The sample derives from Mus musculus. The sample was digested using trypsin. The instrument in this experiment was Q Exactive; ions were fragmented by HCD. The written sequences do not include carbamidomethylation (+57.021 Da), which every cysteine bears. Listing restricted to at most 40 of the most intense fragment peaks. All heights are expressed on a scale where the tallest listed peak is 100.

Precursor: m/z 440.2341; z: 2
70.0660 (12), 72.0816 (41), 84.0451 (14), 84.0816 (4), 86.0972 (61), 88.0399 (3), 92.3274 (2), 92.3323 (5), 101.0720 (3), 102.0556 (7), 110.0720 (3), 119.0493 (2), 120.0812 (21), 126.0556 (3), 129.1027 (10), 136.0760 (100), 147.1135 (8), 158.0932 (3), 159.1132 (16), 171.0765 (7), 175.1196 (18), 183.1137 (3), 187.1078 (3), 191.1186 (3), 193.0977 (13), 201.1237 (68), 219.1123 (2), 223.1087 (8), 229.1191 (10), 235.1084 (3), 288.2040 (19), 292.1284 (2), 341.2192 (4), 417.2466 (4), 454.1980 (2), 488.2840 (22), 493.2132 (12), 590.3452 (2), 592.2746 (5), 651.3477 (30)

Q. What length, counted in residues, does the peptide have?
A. 7 residues.

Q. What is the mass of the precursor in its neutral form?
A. 878.454 Da = 2 × (m/z − 1.00728).

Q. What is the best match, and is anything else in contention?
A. DLYAELR
Reliability: 0.99

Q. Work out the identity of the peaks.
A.
* 175.1196 = y1
* 288.2040 = y2
* 417.2466 = y3
* 488.2840 = y4
* 651.3477 = y5
* 229.1191 = b2
* 158.0932 = y1-NH3
* 88.0399 = a1
* 201.1237 = a2
* 235.1084 = internal YA
* 84.0451 = imm E-H2O
* 86.0972 = imm L/I
* 102.0556 = imm E
* 136.0760 = imm Y

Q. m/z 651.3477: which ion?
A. The identity of the m/z 651.3477 peak is y5: the last 5 residues (YAELR), charge 1+.